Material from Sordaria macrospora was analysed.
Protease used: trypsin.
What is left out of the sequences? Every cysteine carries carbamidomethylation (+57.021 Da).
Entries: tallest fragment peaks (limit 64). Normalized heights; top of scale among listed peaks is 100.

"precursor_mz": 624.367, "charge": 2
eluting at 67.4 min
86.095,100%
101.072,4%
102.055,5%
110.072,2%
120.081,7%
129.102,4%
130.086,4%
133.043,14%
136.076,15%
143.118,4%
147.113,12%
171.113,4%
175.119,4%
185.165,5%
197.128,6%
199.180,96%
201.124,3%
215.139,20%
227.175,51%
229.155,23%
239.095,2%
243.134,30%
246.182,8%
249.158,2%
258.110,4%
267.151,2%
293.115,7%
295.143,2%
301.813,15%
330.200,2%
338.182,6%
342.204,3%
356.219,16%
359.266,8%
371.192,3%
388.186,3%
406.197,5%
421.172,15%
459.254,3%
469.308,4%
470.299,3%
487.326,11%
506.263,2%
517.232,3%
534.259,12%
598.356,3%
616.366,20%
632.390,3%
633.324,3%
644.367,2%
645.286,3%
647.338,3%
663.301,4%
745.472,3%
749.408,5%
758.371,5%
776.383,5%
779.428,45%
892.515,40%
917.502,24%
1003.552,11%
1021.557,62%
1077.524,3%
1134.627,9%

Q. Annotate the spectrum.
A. y1 147.113; y2 246.182; y3 359.266; y4 487.326; y5 616.366; y6 779.428; y7 892.515; y8 1021.557; y9 1134.627; b2 227.175; b3 356.219; b4 469.308; y1-18 129.102; y1-17 130.086; y2-17 229.155; y4-17 470.299; y5-18 598.356; y8-18 1003.552; a2 199.180; internal LE-28 215.139; internal LE 243.134; internal EQ 258.110; internal YE 293.115; internal EQI 371.192; internal ELY-18 388.186; internal ELY 406.197; internal YEQ 421.172; internal LYEQ 534.259; Imm-L/I 86.095; Imm-Q 101.072; Imm-E 102.055; Imm-Y 136.076

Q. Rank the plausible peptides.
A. LLELYEQIVK
Estimated confidence: 99%

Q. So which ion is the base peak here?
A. m/z 86.095 = Imm-L/I; the immonium ion of leucine or isoleucine.

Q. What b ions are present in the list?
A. b2, b3 and b4.

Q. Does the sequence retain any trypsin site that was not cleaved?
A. Missed sites: 0.